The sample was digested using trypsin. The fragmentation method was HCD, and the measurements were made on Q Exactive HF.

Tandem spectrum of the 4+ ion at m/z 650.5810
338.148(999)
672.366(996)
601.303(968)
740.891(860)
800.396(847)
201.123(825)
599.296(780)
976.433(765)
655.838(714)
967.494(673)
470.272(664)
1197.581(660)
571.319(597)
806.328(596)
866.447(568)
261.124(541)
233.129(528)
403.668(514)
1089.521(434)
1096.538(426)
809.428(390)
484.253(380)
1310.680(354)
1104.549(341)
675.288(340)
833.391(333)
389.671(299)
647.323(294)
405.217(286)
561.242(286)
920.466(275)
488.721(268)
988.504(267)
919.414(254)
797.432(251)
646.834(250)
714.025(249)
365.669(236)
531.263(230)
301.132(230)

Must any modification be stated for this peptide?
No, none.

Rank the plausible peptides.
TVPYYHNMIGILTETGHTTPTPR
Reliability: confident

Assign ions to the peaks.
y6	672.37
y14++	740.89
y21+++	800.40
b2	201.12
y11++	599.30
y12++	655.84
y9	967.49
y4	470.27
y11	1197.58
y5	571.32
int PYYHNM	806.33
y8	866.45
int PY	261.12
int PY-CO	233.13
y10	1096.54
y7	809.43
y9++	484.25
y12	1310.68
int PYYHN	675.29
y12-NH3++	647.32
y7++	405.22
int PYYH	561.24
y18++	988.50
y15++	797.43
y12-H2O++	646.83
int YH	301.13

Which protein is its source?
Peptidase M14 (CJ263_08635, A0A223VB80, Maribacter cobaltidurans), residues 307 to 329 (other genes whose proteins hold it: 1).

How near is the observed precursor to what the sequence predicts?
Error in ppm: +1.9 (calculated m/z 650.5798).